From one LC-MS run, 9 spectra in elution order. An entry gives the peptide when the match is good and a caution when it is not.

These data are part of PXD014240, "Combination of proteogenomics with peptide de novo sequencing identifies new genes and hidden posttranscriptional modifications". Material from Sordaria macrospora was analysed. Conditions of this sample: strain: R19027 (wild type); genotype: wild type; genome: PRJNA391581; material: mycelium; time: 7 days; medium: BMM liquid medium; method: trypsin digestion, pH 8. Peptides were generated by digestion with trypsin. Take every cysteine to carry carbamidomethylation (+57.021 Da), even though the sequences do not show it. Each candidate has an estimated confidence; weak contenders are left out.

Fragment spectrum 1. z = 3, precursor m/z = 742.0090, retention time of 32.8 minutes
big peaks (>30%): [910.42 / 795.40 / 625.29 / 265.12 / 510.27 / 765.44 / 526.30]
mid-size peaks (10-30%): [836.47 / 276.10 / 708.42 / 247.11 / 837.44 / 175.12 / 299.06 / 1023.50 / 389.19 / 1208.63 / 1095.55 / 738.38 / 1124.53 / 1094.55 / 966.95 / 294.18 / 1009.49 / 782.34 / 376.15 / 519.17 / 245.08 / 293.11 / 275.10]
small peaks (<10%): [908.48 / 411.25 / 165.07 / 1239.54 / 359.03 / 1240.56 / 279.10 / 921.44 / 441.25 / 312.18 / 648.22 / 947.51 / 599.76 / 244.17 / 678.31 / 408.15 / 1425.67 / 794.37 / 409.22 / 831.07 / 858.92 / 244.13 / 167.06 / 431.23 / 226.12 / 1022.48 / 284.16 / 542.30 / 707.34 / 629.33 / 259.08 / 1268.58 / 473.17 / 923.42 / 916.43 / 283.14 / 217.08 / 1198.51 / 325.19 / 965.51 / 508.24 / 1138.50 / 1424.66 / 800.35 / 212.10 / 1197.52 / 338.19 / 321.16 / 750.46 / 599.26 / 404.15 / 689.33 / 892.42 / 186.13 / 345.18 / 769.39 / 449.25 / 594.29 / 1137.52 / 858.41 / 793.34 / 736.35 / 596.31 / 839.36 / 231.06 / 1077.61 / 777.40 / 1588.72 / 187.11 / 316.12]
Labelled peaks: 175.12: y1, 338.19: y2, 409.22: y3, 510.27: y4, 625.29: y5, 738.38: y6, 795.40: y7, 910.42: y8, 1009.49: y9, 1124.53: y10, 1239.54: y11, 1424.66: y13, 794.37: y14^2+, 858.41: y15^2+, 293.11: b2, 800.35: b6, 321.16: y2-NH3, 777.40: y7-H2O, 892.42: y8-H2O, 275.10: b2-H2O, 376.15: b3-H2O, 782.34: b6-H2O, 839.36: b7-H2O, 1197.52: b10-H2O, 1198.51: b10-NH3, 599.26: b10-H2O^2+, 265.12: a2, 186.13: internal-GK, 217.08: internal-TD, 231.06: internal-DD, 244.13: internal-DK, 345.18: internal-TDK, 508.24: internal-YTDK
Top candidate: EYTDKYGKDDVDGIDTAYR - 99%
Likely co-fragmented peptide: M[Oxidation]QLADAPVDPNAPK (2+, m/z 741.87): 244.17: y2, 276.10: b2, 389.19: b3, 526.30: y5, 837.44: y8, 908.48: y9, 1094.55: y11

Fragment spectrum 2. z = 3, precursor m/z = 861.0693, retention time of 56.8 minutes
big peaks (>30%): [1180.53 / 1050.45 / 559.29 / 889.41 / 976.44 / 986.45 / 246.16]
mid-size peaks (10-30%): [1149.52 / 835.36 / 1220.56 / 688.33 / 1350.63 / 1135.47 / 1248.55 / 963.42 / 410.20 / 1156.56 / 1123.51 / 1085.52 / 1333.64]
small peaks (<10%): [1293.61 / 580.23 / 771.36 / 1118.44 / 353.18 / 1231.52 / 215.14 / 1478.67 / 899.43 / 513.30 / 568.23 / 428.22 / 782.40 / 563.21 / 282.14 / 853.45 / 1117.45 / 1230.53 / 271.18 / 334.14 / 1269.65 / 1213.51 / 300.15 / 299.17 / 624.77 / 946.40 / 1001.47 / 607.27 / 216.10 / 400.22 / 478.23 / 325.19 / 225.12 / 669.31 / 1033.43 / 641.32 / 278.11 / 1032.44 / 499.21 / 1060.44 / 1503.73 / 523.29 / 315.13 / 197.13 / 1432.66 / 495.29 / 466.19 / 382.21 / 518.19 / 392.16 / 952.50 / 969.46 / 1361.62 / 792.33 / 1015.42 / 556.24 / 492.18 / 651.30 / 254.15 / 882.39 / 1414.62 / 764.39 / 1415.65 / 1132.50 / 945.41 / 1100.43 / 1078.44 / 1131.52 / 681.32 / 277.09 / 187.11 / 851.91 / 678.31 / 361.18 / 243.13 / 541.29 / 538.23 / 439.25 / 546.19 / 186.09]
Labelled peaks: 246.16: y2, 361.18: y3, 559.29: y5, 688.33: y6, 835.36: y7, 963.42: y8, 1050.45: y9, 1149.52: y10, 1220.56: y11, 1333.64: y12, 1503.73: y14, 1001.47: y19^2+, 466.19: b4, 580.23: b5, 792.33: b7, 1078.44: b10, 1135.47: b11, 1248.55: b12, 1361.62: b13, 1432.66: b14, 771.36: y7-CH4SO, 945.41: y8-H2O, 946.40: y8-NH3, 986.45: y9-CH4SO, 1032.44: y9-H2O, 1033.43: y9-NH3, 1085.52: y10-CH4SO, 1131.52: y10-H2O, 1132.50: y10-NH3, 1156.56: y11-CH4SO, 1269.65: y12-CH4SO, 334.14: b3-H2O, 563.21: b5-NH3, 1060.44: b10-H2O, 1117.45: b11-H2O, 1118.44: b11-NH3, 1230.53: b12-H2O, 1231.52: b12-NH3, 1415.65: b14-NH3, 186.09: internal-QG, 187.11: internal-VS, 216.10: internal-SQ, 277.09: internal-M[Oxidation]E, 278.11: internal-YN, 299.17: internal-QGL, 392.16: internal-YNN, 400.22: internal-TQGL, 492.18: internal-SQM[Oxidation]E, 499.21: internal-PDGTQ, 556.24: internal-PDGTQG
Top candidate: STYNNPDGTQGLLAVSQM[Oxidation]EPTDAR - 99%
Likely co-fragmented peptide: EIGAGIGFSPNAEEAMK (2+, m/z 860.91): 243.13: b2, 300.15: b3, 428.22: b5, 478.23: y4, 541.29: b6, 678.31: y6, 889.41: y8, 976.44: y9, 1123.51: y10, 1180.53: y11, 1293.61: y12, 1350.63: y13

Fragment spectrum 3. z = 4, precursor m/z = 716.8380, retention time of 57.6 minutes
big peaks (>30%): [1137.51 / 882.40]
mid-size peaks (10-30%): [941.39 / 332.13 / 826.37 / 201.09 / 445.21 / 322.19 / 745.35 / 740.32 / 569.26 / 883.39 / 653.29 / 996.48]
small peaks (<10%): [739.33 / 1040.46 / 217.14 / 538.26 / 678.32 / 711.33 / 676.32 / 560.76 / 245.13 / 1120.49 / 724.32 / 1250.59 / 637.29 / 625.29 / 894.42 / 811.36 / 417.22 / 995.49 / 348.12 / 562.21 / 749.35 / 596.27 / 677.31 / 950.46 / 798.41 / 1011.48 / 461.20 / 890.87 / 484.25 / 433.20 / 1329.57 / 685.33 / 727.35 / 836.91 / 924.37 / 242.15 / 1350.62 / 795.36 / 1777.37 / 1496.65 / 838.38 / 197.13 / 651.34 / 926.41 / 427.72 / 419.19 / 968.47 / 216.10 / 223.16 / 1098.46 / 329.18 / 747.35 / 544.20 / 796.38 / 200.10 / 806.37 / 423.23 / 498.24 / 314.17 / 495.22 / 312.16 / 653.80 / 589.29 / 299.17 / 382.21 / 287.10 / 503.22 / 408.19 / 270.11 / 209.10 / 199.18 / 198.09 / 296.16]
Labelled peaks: 408.19: y3, 495.22: y4, 596.27: y5, 653.29: y6, 740.32: y7, 811.36: y8, 201.09: b2, 332.13: b3, 445.21: b4, 589.29: y6-CH4SO, 676.32: y7-CH4SO, 795.36: y16-H2O^2+, 1350.62: b27-H2O^2+, 417.22: a4
Top candidate: AEMIIPASDISEHISTAGTEASGTSNM[Oxidation]K - 90%

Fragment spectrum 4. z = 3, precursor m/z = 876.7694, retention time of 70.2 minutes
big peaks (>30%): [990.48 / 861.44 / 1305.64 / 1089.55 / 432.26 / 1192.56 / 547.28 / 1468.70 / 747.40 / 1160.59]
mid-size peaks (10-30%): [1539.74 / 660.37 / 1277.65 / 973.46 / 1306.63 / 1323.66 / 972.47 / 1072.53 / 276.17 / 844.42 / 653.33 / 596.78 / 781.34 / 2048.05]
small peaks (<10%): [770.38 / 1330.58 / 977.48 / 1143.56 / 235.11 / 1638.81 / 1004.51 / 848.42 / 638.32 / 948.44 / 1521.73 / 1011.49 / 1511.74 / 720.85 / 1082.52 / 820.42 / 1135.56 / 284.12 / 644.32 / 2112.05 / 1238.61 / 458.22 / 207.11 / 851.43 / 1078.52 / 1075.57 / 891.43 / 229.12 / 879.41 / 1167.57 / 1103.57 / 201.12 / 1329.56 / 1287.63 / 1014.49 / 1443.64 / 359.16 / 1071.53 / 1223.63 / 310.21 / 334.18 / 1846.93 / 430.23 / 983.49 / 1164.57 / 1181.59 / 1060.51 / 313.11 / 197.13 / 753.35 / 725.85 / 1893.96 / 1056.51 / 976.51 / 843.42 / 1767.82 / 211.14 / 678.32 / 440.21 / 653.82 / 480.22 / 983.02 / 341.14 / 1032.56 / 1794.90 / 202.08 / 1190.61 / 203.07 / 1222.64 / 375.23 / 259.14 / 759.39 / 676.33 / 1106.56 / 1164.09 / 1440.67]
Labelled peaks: 276.17: y2, 375.23: y3, 432.26: y4, 547.28: y5, 660.37: y6, 747.40: y7, 861.44: y8, 990.48: y9, 1089.55: y10, 1160.59: y11, 1323.66: y12, 1164.09: y23^2+, 202.08: b2, 259.14: y2-NH3, 843.42: y8-H2O, 844.42: y8-NH3, 972.47: y9-H2O, 973.46: y9-NH3, 1071.53: y10-H2O, 1072.53: y10-NH3, 1143.56: y11-NH3, 1305.64: y12-H2O, 1306.63: y12-NH3, 653.33: y12-H2O^2+, 653.82: y12-NH3^2+, 284.12: b3-NH3, 341.14: b4-NH3, 440.21: b5-NH3, 1060.51: b11-NH3, 1287.63: b14-NH3, 644.32: b14-NH3^2+, 725.85: b15-NH3^2+, 1521.73: b16-NH3, 1167.57: b24-H2O^2+, 197.13: internal-PV, 201.12: internal-VT, 207.11: internal-YA-CO, 229.12: internal-VE, 235.11: internal-YA, 334.18: internal-GIY
Top candidate: NSVGVGEHPVTGGIYAVENSIDGVTR at M+1 - 90%

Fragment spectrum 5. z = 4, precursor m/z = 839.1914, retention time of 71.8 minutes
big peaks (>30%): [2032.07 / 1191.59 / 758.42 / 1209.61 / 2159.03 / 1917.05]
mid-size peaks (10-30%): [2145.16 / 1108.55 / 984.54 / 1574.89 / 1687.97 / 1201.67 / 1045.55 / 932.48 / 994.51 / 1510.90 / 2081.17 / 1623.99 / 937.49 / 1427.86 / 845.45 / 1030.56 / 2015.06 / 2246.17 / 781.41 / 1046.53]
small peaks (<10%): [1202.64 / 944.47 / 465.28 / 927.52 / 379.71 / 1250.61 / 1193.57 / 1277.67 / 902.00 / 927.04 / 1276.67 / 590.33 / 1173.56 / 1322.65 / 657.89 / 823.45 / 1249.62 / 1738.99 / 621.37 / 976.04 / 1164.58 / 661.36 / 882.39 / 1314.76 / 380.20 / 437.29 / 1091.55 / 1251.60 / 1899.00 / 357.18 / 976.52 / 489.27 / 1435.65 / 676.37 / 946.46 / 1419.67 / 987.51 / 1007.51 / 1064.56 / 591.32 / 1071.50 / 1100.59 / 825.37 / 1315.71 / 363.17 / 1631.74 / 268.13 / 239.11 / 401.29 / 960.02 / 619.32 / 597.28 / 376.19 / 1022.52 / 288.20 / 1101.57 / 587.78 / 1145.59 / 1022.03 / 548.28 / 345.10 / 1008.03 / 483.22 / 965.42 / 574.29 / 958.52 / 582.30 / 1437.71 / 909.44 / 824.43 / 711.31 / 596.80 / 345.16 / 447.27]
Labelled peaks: no assignments
Top candidate: unassigned

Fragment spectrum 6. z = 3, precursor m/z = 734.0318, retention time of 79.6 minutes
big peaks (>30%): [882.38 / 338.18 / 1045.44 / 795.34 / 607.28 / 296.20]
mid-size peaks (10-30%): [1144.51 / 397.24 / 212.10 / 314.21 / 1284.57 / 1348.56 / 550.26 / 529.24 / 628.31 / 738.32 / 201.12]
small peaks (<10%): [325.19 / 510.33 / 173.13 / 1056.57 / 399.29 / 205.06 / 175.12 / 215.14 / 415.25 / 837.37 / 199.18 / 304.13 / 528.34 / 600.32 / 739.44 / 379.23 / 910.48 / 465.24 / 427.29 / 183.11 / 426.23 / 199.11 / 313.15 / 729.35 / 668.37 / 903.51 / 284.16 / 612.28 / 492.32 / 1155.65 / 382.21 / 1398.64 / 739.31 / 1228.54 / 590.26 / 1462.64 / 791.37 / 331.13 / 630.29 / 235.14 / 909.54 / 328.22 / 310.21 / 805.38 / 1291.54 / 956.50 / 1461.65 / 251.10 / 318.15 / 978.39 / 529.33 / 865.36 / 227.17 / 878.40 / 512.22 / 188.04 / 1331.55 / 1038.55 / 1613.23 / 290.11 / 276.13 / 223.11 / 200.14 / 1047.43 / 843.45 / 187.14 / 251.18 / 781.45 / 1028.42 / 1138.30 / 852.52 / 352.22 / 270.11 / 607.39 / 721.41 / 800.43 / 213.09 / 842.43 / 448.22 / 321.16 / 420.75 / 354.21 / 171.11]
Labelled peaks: 175.12: y1, 338.18: y2, 550.26: y4, 607.28: y5, 738.32: y6, 795.34: y7, 882.38: y8, 1045.44: y9, 1144.51: y10, 1291.54: y11, 1348.56: y12, 1461.65: y13, 201.12: b2, 314.21: b3, 427.29: b4, 528.34: b5, 739.44: b7, 852.52: b8, 909.54: b9, 1056.57: b10, 1155.65: b11, 321.16: y2-NH3, 590.26: y5-NH3, 1028.42: y9-NH3, 1284.57: y12-CH4SO, 878.40: y16-H2O^2+, 183.11: b2-H2O, 296.20: b3-H2O, 510.33: b5-H2O, 607.39: b6-H2O, 173.13: a2, 399.29: a4, 171.11: internal-IG, 187.14: internal-IT-CO, 199.11: internal-TP, 199.18: internal-LI-CO, 205.06: internal-GM[Oxidation], 212.10: internal-PN, 213.09: internal-PD, 215.14: internal-IT, 223.11: internal-YS-CO, 227.17: internal-LI, 251.10: internal-YS, 270.11: internal-GPD, 304.13: internal-GM[Oxidation]V, 310.21: internal-LIT-H2O, 313.15: internal-TPN, 318.15: internal-IGM[Oxidation], 325.19: internal-PNI, 328.22: internal-LIT, 382.21: internal-PNIG, 415.25: internal-SLIT, 426.23: internal-ITPN, 529.24: internal-PNIGM[Oxidation], 628.31: internal-PNIGM[Oxidation]V, 1462.64: y13 isotope
Top candidate: ISLITPNIGM[Oxidation]VYSGMGPDYR - 99%

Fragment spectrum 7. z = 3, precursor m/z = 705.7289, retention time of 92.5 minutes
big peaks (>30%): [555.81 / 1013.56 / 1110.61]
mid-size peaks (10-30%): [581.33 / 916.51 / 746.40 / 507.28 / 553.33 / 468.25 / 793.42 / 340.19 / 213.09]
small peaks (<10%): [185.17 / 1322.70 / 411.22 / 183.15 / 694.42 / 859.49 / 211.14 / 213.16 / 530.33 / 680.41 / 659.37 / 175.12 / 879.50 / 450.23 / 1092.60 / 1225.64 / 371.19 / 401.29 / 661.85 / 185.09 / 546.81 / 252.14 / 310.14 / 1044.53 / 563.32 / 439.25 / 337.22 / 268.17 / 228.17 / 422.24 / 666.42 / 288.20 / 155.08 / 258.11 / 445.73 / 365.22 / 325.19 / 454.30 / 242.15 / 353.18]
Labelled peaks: 175.12: y1, 288.20: y2, 401.29: y3, 530.33: y4, 659.37: y5, 746.40: y6, 859.49: y7, 916.51: y8, 1013.56: y9, 507.28: y9^2+, 1110.61: y10, 555.81: y10^2+, 1225.64: y11, 1322.70: y12, 661.85: y12^2+, 213.16: b2, 1092.60: y10-H2O, 546.81: y10-H2O^2+, 185.17: a2, 183.15: internal-PL-CO, 185.09: internal-PD-CO, 211.14: internal-PL, 213.09: internal-PD, 242.15: internal-AGI, 252.14: internal-PPG, 258.11: internal-EAG, 268.17: internal-GIP, 310.14: internal-PDP, 340.19: internal-PLE, 365.22: internal-PPGL, 371.19: internal-LEAG, 411.22: internal-PLEA, 439.25: internal-VPLE, 468.25: internal-PLEAG, 581.33: internal-PLEAGI
Top candidate: LVPLEAGIPDPPGLSEELLR - 99%

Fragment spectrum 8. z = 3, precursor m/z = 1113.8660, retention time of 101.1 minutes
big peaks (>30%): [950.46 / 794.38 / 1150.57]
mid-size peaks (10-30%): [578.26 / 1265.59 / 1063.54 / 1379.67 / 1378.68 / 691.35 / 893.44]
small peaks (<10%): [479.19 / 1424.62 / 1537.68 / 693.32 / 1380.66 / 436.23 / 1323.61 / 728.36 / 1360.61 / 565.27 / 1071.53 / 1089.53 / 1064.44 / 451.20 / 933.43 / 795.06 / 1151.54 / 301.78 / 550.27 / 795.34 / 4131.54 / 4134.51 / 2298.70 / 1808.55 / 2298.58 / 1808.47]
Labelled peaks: 436.23: y3, 565.27: y4, 693.32: y5, 794.38: y6, 893.44: y7, 950.46: y8, 1063.54: y9, 1150.57: y10, 1265.59: y11, 1378.68: y12, 1089.53: b9, 933.43: y8-NH3, 728.36: b6-H2O, 1379.67: b25-NH3^2+
Top candidate: EKM[Oxidation]DLIDLDEDTIDAEVLDSLGVTQENFR - 90%

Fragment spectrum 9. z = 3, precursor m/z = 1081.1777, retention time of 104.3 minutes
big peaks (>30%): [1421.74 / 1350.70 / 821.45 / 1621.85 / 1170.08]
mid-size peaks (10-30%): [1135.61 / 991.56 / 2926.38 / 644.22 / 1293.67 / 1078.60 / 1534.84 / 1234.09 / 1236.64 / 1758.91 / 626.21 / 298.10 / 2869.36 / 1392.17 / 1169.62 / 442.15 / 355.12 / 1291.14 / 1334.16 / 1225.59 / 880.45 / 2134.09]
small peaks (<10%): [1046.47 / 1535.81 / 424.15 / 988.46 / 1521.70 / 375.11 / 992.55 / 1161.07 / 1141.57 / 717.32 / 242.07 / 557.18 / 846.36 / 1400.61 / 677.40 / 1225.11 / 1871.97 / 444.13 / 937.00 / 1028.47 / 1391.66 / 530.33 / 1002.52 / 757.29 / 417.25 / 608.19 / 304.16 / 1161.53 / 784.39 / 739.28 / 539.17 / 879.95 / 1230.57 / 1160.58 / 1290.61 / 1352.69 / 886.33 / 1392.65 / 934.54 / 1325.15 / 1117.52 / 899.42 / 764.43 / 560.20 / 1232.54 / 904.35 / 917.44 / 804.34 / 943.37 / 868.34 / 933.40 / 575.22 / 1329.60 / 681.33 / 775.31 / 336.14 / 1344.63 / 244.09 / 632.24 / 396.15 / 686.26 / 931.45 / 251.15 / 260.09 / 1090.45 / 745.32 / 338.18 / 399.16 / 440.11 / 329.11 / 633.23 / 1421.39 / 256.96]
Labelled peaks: 304.16: y2, 417.25: y3, 530.33: y4, 677.40: y5, 764.43: y6, 821.45: y7, 934.54: y8, 991.56: y9, 1078.60: y10, 1135.61: y11, 1236.64: y12, 1293.67: y13, 1350.70: y14, 1421.74: y15, 1534.84: y16, 1621.85: y17, 1758.91: y18, 879.95: y18^2+, 1871.97: y19, 2134.09: y21, 1234.09: y24^2+, 1334.16: y26^2+, 1391.66: y27^2+, 2869.36: y28, 2926.38: y29, 775.31: b8, 904.35: b9, 1160.58: y23-H2O^2+, 1161.07: y23-NH3^2+, 1225.11: y24-H2O^2+, 1225.59: y24-NH3^2+, 1325.15: y26-H2O^2+, 298.10: b3-H2O, 355.12: b4-H2O, 442.15: b5-H2O, 557.18: b6-H2O, 644.22: b7-H2O, 757.29: b8-H2O, 886.33: b9-H2O, 943.37: b10-H2O, 1090.45: b11-H2O, 242.07: internal-DGS-H2O, 244.09: internal-ADG, 251.15: internal-LH, 260.09: internal-DGS, 336.14: internal-GFM, 338.18: internal-LHS, 375.11: internal-DGSD
Top candidate: EADGSDSLEGFMMLHSIAGGTGSGLGSFLLER - 99%